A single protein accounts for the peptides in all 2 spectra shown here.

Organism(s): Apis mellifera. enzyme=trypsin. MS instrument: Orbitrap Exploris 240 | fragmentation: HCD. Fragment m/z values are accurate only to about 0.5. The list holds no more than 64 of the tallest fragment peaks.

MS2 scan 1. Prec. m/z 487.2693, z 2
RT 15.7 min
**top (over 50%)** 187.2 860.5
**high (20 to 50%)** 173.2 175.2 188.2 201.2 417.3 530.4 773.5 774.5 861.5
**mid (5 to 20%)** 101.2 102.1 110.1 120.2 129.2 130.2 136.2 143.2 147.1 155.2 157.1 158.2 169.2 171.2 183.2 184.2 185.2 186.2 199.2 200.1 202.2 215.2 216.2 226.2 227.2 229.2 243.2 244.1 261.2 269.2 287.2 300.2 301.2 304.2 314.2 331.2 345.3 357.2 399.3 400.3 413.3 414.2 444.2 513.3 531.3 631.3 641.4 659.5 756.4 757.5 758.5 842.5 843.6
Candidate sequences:
1. ISNELLER (0.99)
Identified fragments: y1-H2O at 157.1; a2 at 173.2; y1 at 175.2; b2-H2O at 183.2; b2 at 201.2; y2 at 304.2; y3-H2O at 399.3; y3-NH3 at 400.3; y3 at 417.3; b4 at 444.2; y4-NH3 at 513.3; y4 at 530.4; y4 13C at 531.3; y5-H2O at 641.4; y5 at 659.5; y6-NH3 at 756.4; y6-NH3 13C at 757.5; y6 at 773.5; y6 13C at 774.5; y7-H2O at 842.5; y7 at 860.5; y7 13C at 861.5

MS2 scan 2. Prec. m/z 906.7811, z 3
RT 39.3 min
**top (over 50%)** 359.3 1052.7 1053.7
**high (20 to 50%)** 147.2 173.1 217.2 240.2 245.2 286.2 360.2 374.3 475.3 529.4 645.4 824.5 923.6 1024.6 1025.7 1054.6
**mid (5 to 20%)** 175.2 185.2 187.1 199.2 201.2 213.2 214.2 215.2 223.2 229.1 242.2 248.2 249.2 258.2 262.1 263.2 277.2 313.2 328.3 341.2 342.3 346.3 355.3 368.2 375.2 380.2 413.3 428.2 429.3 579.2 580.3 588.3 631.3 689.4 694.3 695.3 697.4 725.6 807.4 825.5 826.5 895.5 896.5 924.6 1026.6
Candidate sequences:
1. TASLRPVVVEPFEQQDDIDGYPDK (0.99)
Identified fragments: y1 at 147.2; b2 at 173.1; b3-H2O at 242.2; y2-NH3 at 245.2; y2 at 262.1; y3-H2O at 341.2; b4-H2O at 355.3; y3 at 359.3; b5 at 529.4; y5 at 579.2; y6 at 694.3; b7 at 725.6; y7 at 807.4; b8 at 824.5; b8 13C at 825.5; b9 at 923.6; b9 13C at 924.6; a10 at 1024.6; b10 at 1052.7

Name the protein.
Hrp65 protein isoform X1 (726178, A0A7M7M5V9).

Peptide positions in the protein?
ISNELLER (235-242), TASLRPVVVEPFEQQDDIDGYPDK (292-315).

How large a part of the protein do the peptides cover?
32 of 571 residues; coverage 6%.